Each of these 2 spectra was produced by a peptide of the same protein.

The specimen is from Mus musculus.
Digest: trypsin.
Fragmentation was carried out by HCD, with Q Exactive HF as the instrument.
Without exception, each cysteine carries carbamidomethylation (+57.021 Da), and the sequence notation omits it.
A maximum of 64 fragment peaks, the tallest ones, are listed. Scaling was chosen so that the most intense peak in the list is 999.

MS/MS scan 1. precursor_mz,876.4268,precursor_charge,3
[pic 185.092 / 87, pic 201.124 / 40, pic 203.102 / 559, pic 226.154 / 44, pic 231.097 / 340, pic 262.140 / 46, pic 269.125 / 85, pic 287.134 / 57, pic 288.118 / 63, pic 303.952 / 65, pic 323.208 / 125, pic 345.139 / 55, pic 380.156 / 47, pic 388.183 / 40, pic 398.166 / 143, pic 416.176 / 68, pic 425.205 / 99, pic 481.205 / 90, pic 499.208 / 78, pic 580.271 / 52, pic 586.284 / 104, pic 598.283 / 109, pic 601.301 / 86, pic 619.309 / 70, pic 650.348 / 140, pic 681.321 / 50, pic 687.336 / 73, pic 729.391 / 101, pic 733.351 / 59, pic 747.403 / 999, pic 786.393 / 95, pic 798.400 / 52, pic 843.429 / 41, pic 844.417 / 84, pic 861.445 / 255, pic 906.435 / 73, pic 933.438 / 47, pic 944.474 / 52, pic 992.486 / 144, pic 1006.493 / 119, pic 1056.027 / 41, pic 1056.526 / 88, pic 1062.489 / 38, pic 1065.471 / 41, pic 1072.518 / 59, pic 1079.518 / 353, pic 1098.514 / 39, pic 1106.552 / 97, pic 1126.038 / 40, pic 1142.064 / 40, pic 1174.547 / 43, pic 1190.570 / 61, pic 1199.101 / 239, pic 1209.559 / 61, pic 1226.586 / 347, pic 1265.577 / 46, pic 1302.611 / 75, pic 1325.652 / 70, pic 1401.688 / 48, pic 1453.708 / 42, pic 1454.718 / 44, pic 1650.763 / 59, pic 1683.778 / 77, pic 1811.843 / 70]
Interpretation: TEGGATVTVKDDQVFSMNPPKYDK
Confidence: firm
Assignments:
201.124  internal TV
203.102  a2
226.154  internal PK
231.097  b2
262.140  y2
287.134  internal GGAT
288.118  b3
323.208  internal PPK
345.139  b4
388.183  a5
398.166  b5-H2O
416.176  b5
425.205  y3
499.208  b6-H2O
598.283  b7-H2O
601.301  internal PPKYD
650.348  y5
729.391  y6-H2O
747.403  y6
798.400  b9-H2O
843.429  y7-H2O
844.417  y7-NH3
861.445  y7
906.435  y15++
992.486  y8
1006.493  y17++
1056.027  y18++
1056.526  y18++ 13C
1062.489  y9-NH3
1079.518  y9
1106.552  y19++
1142.064  y20++
1174.547  b12
1190.570  y22-NH3++
1199.101  y22++
1209.559  y10-NH3
1226.586  y10
1302.611  b13
1325.652  y11
1401.688  b14
1453.708  y12
1454.718  y12 13C
1683.778  y14
1811.843  y15

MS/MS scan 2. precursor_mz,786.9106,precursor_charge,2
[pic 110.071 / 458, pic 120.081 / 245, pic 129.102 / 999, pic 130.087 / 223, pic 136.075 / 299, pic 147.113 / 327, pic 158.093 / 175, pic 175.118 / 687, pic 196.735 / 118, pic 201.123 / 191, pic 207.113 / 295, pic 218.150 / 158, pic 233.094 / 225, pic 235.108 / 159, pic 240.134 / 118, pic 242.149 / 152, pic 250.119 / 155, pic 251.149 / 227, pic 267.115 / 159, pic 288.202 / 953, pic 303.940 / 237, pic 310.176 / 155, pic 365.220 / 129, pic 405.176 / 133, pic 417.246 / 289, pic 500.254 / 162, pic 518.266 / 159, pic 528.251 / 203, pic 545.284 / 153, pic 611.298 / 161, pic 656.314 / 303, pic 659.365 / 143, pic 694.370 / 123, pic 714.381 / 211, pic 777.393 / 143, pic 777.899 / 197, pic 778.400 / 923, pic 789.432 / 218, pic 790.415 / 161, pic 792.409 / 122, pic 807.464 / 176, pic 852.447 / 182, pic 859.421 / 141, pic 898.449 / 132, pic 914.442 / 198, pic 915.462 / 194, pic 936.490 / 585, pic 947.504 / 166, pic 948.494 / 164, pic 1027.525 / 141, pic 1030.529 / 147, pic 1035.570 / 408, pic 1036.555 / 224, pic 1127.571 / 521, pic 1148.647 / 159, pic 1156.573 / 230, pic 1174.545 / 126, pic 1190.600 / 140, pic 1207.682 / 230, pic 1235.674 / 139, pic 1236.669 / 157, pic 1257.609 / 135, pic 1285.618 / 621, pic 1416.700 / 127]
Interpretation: RANLMQAEIEELR
Confidence: firm
Assignments:
158.093  y1-NH3
175.118  y1
288.202  y2
417.246  y3
659.365  y5
714.381  b6
777.899  precursor-H2O++
778.400  precursor-NH3++
914.442  b8
1027.525  b9
1156.573  b10
1285.618  b11
1416.700  y12

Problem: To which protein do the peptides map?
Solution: Myosin-4 (Myh4, Q5SX39).